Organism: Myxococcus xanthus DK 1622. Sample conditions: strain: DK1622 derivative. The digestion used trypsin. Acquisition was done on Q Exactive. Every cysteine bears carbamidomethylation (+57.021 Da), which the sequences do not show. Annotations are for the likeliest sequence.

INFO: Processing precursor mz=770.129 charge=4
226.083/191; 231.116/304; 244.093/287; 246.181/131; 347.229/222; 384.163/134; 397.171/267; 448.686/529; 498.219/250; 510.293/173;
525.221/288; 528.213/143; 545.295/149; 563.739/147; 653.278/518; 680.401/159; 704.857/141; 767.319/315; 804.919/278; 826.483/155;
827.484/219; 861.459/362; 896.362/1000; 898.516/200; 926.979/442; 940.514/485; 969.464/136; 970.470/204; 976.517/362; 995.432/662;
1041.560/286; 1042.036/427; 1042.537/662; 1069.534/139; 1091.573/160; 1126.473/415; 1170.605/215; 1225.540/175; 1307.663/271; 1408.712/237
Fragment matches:
m/z 896.362: b7
m/z 1042.537: y18^2 iso1
m/z 995.432: b8
m/z 448.686: b7^2
m/z 653.278: b5
m/z 940.514: y8
m/z 926.979: y16^2
m/z 1042.036: y18^2
m/z 1126.473: b9
m/z 861.459: y15^2
m/z 976.517: y17^2
m/z 767.319: b6
m/z 231.116: VM internal
m/z 525.221: b4
m/z 244.093: NE internal
m/z 1041.560: y9
m/z 804.919: y14^2
m/z 1307.663: y11
m/z 498.219: b8^2
m/z 1408.712: y12
m/z 347.229: y3
m/z 1170.605: y10
m/z 226.083: NE-H2O internal
m/z 1225.540: b10
m/z 510.293: y4
m/z 1091.573: y19^2
m/z 680.401: y6
m/z 563.739: b9^2
m/z 704.857: y12^2
m/z 384.163: b6^2
m/z 246.181: y2
Proposed peptides:
1. HSNWQNEVMVMLTVTHETPYGLYTVK 0.99
Molecular formula: C138H209N35O41S2; Monoisotopic mass: 3076.4787 Da; Matched intensity: 86%; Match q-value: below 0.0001; From protein: Potassium binding protein Kbp (MXAN_5478, Q1D152); Residues: 9-34; Protein's organism: Myxococcus xanthus; Order not fixed by the main ion series: H1-W4, T13-V14, P19-Y20, G21-L22, V25-K26